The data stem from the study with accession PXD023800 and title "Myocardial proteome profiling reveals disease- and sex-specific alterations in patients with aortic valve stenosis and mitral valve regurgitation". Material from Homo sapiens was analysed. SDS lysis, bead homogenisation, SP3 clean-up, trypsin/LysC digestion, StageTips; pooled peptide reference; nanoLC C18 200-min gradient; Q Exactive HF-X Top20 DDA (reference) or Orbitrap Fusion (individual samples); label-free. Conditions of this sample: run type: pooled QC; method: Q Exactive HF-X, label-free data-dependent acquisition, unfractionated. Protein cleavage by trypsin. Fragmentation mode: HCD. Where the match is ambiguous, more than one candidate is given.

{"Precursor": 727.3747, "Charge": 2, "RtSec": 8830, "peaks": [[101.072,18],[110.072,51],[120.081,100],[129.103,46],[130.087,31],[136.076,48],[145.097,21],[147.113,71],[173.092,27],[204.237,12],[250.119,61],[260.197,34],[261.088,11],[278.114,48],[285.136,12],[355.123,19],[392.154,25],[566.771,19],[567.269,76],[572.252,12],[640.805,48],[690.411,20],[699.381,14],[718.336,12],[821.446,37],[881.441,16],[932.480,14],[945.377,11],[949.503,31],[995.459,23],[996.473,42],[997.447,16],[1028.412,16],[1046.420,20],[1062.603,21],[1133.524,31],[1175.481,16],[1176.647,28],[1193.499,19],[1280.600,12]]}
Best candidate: NYNLQMSLETLK, firm, 99%
Mods: none | Monoisotopic mass: 1452.7283 Da | Error: +4.5 ppm | Bonds covered: 7 of 11 | Taxon: Homo sapiens | Residues whose order the peaks leave open: N1-Y2, S7-T10
Peaks accounted for: 101.07 = imm Q, 129.10 = y1-H2O, 130.09 = y1-NH3, 136.08 = imm Y, 147.11 = y1, 250.12 = a2, 260.20 = y2, 261.09 = b2-NH3, 278.11 = b2, 392.15 = b3, 690.41 = y6, 821.45 = y7, 932.48 = y8-NH3, 949.50 = y8